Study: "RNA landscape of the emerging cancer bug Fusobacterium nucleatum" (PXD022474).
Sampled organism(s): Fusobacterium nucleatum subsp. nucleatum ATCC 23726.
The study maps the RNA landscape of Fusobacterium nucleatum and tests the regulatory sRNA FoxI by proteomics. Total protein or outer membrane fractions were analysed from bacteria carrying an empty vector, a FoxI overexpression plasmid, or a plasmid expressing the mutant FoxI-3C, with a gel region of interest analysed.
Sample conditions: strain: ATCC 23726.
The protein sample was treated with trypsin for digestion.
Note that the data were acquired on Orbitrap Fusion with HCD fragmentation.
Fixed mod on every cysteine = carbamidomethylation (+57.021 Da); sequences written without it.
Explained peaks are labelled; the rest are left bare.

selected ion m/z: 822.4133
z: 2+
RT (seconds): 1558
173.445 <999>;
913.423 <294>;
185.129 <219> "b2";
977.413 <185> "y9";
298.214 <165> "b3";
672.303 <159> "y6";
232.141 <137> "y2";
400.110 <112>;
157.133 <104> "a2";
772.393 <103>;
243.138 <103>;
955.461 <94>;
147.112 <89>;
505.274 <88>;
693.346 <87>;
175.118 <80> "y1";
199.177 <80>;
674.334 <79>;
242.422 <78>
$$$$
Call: AILAANIGM[+15.9949]TPNNDGR, toss-up; or ALLAANLGM[+15.9949]TPNNDGR, toss-up